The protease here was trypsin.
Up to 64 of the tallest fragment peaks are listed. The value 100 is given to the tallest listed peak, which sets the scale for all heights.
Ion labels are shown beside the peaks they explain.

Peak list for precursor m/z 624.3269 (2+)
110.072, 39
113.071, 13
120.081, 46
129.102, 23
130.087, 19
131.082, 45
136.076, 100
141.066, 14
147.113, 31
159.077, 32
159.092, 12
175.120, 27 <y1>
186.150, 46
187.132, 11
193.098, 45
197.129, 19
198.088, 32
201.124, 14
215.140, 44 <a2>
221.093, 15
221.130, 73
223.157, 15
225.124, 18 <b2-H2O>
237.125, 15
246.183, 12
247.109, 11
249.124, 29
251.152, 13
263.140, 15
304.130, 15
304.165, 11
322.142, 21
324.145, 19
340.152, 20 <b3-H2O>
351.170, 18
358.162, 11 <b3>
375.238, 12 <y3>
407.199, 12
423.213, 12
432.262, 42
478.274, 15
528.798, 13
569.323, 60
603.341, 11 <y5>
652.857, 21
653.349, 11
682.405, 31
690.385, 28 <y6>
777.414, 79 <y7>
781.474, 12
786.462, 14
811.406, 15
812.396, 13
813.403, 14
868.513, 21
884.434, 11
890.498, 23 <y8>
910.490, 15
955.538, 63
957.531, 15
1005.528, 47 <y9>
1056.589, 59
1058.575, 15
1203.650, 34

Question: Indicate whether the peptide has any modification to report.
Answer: The answer is no.

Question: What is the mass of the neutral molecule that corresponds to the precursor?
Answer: The m/z less the proton mass (1.00728), all multiplied by 2, is 1246.639 Da.

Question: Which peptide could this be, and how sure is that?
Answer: ELDLSSLDSIR - almost certain

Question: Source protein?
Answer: NADP-retinol dehydrogenase (CG2064-RA, C1C590), residues 119 to 129 (shared; other genes: 1).

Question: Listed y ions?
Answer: y1, y3, y5, y6, y7, y8 and y9.

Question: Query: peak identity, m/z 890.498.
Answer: The peak at m/z 890.498 comes from y8, that is, the last 8 residues (LSSLDSIR), charge 1+.